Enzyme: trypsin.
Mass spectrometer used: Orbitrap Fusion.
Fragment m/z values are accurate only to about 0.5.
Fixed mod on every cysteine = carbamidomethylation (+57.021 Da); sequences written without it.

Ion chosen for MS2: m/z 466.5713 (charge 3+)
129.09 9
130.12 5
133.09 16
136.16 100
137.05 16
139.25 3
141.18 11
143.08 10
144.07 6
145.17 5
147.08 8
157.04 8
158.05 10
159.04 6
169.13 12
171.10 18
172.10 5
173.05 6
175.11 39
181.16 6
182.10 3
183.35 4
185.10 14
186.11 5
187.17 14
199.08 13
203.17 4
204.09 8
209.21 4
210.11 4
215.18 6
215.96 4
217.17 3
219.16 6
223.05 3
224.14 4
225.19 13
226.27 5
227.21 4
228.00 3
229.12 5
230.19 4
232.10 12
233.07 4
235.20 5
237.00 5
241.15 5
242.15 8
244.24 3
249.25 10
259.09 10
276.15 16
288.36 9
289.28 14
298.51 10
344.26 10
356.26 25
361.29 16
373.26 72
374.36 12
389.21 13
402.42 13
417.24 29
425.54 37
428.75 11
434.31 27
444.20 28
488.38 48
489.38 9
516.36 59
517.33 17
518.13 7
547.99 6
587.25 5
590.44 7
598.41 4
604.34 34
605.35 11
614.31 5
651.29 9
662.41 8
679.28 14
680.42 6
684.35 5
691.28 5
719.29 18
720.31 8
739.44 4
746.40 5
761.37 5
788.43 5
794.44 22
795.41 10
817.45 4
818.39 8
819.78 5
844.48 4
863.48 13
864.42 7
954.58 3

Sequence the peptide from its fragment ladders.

The precursor appears at m/z 466.5713 with charge 3+; its neutral mass is 1396.692 Da.

y series, reading in from the C-terminus, initial value water plus a proton (19.018):
y1 175.11: +156.09 = R
y2 276.15: +101.04 = T
y3 373.26: +97.11 = P
y4 444.20: +70.94 = A
y5 604.34: +160.14 = C(+57.02)
y6 719.29: +114.95 = D
Last y ion to whole peptide (MH+): 678.41 = an unread stretch

b ions read from the N-terminal end; the starting point is a proton (1.007):
b(n) 417.24: +416.23 = an unread stretch
b(n) 516.36: +99.12 = V
b(n) 679.28: +162.92 = Y
b(n) 794.44: +115.16 = D
b(n) 954.58: +160.14 = C(+57.02)

Result: <gap 416.23>VYDCAPTR, incomplete where a mass is shown.

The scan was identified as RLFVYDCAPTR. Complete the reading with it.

RLF accounts for the 416.23 gap (calc. 416.254).
Calculated mass 1396.692 Da; observed 1396.692 Da.

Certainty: very high
Fragment annotation: 129.09 -> a1 | 136.16 -> immonium Y | 158.05 -> y1-NH3 | 175.11 -> y1 | 187.17 -> y3^2+ | 242.15 -> a2 | 276.15 -> y2 | 373.26 -> y3 | 374.36 -> y3 M+1 | 417.24 -> b3 | 444.20 -> y4 | 516.36 -> b4 | 517.33 -> b4 M+1 | 604.34 -> y5 | 605.35 -> y5 M+1 | 679.28 -> b5 | 680.42 -> b5 M+1 | 719.29 -> y6 | 720.31 -> y6 M+1 | 794.44 -> b6 | 795.41 -> b6 M+1 | 954.58 -> b7